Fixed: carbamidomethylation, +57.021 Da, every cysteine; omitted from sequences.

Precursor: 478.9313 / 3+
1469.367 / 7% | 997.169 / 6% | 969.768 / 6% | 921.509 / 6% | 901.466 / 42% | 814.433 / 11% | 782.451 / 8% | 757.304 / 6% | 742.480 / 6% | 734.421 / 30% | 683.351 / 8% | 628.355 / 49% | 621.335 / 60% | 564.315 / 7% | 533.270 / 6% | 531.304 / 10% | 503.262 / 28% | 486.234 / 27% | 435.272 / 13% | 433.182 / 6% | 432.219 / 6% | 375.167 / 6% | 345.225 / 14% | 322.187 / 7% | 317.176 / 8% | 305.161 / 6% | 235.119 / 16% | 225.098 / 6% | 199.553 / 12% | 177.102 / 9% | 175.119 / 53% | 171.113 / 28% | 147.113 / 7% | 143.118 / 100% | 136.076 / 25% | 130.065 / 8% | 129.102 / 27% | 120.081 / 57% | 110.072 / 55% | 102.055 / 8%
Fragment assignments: 175.119 -> y1 +R; 322.187 -> y2 +F; 435.272 -> y3 +I; 564.315 -> y4 +E; 621.335 -> y5 +G; 734.421 -> y6 +L; 503.262 -> b4; 305.161 -> y2-NH3; 486.234 -> b4-NH3; 683.351 -> b6-H2O; 375.167 -> internal PYN; 102.055 -> imm. E; 120.081 -> imm. F; 136.076 -> imm. Y
Top hit: KPYNPTLGEIFR (confidence 0.99)
Modifications: none | Molecular formula: C67H103N17O18 | Backbone bonds with an ion: 7 of 11 | Observed mass: 1433.772 Da | Order taken from the database: K1-N4, P5-T6
Further peaks fit a co-eluting peptide: AVEPHSWPWAVR, 3+, precursor 478.92. Ions: 171.113 -> b2; 345.225 -> y3; 531.304 -> y4; 628.355 -> y5; 814.433 -> y6; 901.466 -> y7

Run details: Taxon: Schistosoma mansoni. Experimental condition: material: esophageal fragment; time: adult, 45 days after mouse infection. Protease for the digest: trypsin.